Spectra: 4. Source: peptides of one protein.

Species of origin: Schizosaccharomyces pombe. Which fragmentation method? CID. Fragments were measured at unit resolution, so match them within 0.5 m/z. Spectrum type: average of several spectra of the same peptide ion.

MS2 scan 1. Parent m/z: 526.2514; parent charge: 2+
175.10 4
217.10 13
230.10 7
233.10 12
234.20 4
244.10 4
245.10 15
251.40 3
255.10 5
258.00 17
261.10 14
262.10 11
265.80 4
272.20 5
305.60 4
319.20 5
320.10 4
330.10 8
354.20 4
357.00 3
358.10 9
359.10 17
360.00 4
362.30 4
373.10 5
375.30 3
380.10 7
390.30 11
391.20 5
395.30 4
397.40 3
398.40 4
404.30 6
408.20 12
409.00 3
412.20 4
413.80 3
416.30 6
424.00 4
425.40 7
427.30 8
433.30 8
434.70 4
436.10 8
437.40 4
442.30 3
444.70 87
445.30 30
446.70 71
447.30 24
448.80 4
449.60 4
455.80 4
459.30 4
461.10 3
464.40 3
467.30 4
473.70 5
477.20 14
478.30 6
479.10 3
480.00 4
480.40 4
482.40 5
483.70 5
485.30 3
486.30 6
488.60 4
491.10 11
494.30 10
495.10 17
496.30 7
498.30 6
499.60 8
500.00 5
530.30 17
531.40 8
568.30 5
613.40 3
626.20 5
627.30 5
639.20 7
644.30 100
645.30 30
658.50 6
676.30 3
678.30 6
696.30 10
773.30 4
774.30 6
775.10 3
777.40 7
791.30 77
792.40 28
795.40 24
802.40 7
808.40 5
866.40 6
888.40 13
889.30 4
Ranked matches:
1) YPFNPNGSR, near certain, 99%
Explained peaks: {"y(1) +R": 175.10, "y(2) +S": 262.10, "y(3) +G": 319.20, "y(4) +N": 433.30, "y(4)^2": 217.10, "y(5) +P": 530.30, "y(6) +N": 644.30, "y(7) +F": 791.30, "y(8) +P": 888.40, "y(8)^2": 444.70, "b(2) +YP": 261.10, "b(3) +F": 408.20, "y(2)-NH3": 245.10, "y(6)-NH3": 627.30, "y(7)-NH3": 774.30, "b(3)-H2O": 390.30, "a(2)": 233.10, "y(5) iso1": 531.40, "y(6) iso1": 645.30, "y(7) iso1": 792.40, "y(8) iso1": 889.30}

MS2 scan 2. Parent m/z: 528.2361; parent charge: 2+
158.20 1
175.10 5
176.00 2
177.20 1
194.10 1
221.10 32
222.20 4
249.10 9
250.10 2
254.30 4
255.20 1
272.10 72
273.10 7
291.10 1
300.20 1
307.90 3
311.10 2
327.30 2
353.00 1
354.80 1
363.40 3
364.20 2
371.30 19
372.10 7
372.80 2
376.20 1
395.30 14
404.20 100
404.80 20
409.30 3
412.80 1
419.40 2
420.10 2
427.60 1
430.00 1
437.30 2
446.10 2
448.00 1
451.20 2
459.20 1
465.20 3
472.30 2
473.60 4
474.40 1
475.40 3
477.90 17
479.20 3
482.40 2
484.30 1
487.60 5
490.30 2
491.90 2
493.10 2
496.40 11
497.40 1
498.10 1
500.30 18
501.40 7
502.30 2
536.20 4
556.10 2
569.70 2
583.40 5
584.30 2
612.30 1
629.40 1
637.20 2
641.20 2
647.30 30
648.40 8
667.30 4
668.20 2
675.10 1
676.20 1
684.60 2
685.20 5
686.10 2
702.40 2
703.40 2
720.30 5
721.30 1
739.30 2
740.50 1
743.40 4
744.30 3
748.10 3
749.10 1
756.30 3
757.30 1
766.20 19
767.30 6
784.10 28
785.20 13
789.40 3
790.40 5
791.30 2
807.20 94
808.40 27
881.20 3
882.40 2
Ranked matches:
1) TFC[+57.0215]M[+15.9949]EVPR, near certain, 99%
Explained peaks: {"y(1) +R": 175.10, "y(2) +P": 272.10, "y(3) +V": 371.30, "y(4) +E": 500.30, "y(5) +M[+15.9949]": 647.30, "y(6) +C[+57.0215]": 807.20, "y(6)^2": 404.20, "y(7)^2 +F": 477.90, "b(2) +TF": 249.10, "b(4) +C[+57.0215]M[+15.9949]": 556.10, "b(5) +E": 685.20, "y(6)-H2O": 789.40, "y(6)-NH3": 790.40, "y(6)-H2O^2": 395.30, "b(5)-H2O": 667.30, "b(6)-H2O": 766.20, "a(2)": 221.10, "a(6)": 756.30, "y(3) iso1": 372.10, "y(4) iso1": 501.40, "y(5) iso1": 648.40, "b(5)-H2O iso1": 668.20, "b(5) iso1": 686.10, "b(6)-H2O iso1": 767.30, "y(6)-NH3 iso1": 791.30}

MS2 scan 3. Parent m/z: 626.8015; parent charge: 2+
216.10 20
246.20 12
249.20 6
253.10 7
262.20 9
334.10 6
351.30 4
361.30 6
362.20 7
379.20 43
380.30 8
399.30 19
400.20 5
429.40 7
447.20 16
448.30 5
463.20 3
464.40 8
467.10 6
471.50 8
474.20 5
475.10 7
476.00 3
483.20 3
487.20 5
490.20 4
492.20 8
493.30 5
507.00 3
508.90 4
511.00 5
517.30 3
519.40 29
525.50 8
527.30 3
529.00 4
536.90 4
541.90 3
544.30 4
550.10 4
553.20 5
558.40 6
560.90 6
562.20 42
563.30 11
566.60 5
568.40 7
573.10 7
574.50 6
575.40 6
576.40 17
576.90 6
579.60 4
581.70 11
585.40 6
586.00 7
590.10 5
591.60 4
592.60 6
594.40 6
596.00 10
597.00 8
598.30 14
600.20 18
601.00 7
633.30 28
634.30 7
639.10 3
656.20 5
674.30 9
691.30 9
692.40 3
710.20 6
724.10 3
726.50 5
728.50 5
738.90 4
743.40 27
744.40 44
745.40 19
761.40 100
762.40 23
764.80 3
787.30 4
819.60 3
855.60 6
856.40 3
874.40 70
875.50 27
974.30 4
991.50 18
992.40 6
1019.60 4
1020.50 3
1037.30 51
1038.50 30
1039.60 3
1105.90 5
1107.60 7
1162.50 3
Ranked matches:
1) TNYIQAYHDK, near certain, 99%
Explained peaks: {"y(2) +DK": 262.20, "y(3) +H": 399.30, "y(4) +Y": 562.20, "y(5) +A": 633.30, "y(6) +Q": 761.40, "y(7) +I": 874.40, "y(8)^2 +Y": 519.40, "y(9)^2 +N": 576.40, "b(2) +TN": 216.10, "b(3) +Y": 379.20, "b(4) +I": 492.20, "b(6) +QA": 691.30, "b(8) +YH": 991.50, "y(4)-H2O": 544.30, "y(6)-H2O": 743.40, "b(3)-NH3": 362.20, "b(4)-H2O": 474.20, "b(6)-NH3": 674.30, "b(3) iso1": 380.30, "y(3) iso1": 400.20, "y(4) iso1": 563.30, "y(5) iso1": 634.30, "b(6) iso1": 692.40, "y(6) iso1": 762.40, "y(7) iso1": 875.50, "b(8) iso1": 992.40}

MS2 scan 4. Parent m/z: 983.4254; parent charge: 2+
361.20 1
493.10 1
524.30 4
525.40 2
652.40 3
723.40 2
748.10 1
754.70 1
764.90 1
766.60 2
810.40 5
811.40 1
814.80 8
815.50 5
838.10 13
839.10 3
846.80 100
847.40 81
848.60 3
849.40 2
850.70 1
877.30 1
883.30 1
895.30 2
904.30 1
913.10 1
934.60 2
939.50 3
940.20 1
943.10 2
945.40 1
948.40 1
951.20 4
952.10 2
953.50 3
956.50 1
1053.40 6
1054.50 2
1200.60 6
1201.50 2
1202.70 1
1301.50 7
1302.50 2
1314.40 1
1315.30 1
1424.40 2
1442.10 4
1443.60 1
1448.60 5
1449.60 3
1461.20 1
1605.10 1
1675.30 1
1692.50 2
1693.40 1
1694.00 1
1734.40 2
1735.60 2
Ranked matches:
1) SWPM[+15.9949]FTFNESAQYEGR, near certain, 99%
Explained peaks: {"y(4)": 524.30, "y(5) +Q": 652.40, "y(6) +A": 723.40, "y(7) +S": 810.40, "y(8) +E": 939.50, "y(9) +N": 1053.40, "y(10) +F": 1200.60, "y(11) +T": 1301.50, "y(12) +F": 1448.60, "y(14)^2 +PM[+15.9949]": 846.80, "y(14)-H2O^2": 838.10, "y(4) iso1": 525.40, "y(7) iso1": 811.40, "y(9) iso1": 1054.50, "y(10) iso1": 1201.50, "y(11) iso1": 1302.50, "y(12) iso1": 1449.60}

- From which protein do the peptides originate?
  Phosphoribosylformylglycinamidine synthase (ade3, O14228).

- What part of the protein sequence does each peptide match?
  TFCMEVPR (396-403), TNYIQAYHDK (895-904), SWPMFTFNESAQYEGR (1174-1189), YPFNPNGSR (1257-1265).

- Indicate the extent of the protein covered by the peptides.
  A total of 43 of 1323 residues (3%).